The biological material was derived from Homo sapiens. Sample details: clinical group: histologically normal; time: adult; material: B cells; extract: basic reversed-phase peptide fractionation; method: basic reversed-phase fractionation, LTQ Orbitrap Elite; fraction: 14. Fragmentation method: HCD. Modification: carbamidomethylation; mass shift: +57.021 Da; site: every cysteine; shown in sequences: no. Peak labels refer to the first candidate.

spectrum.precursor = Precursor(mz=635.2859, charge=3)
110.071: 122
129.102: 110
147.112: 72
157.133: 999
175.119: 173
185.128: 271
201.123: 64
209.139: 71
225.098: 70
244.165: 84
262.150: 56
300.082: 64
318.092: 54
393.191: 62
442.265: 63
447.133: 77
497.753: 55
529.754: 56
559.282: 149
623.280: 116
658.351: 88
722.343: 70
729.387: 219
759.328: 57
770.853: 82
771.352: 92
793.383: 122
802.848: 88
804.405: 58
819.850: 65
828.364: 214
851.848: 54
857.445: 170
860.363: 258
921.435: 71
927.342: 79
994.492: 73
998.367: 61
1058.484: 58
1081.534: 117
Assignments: 110.07 = Imm-H, 157.13 = a2, 175.12 = y1, 185.13 = b2, 201.12 = int. VT, 225.10 = int. SH, 300.08 = int. DSD-H2O, 318.09 = int. DSD, 393.19 = y3, 447.13 = int. DSDE, 497.75 = y9-CH4SO 2+, 529.75 = y9 2+, 559.28 = y5-CH4SO, 623.28 = y5, 658.35 = y6-CH4SO, 722.34 = y6, 729.39 = y7-CH4SO, 770.85 = y14-CH4SO 2+, 771.35 = y14-CH4SO 2+ isotope, 793.38 = y7, 802.85 = y14 2+, 828.36 = y15-CH4SO 2+, 851.85 = y15-NH3 2+, 857.45 = y8-CH4SO, 860.36 = y15 2+, 921.44 = y8, 1081.53 = y10-CH4SO
Candidate: ALDSDEQSHQAVTEAM(ox)R - 0.99
PTMs: oxidation on M16; Error: -1.0 ppm; Explained intensity: 81%; Bonds covered: 9 of 16; Organism: Homo sapiens; Order not shown by the fragments: A1-L2, S4-S8, T13-E14, A15-M16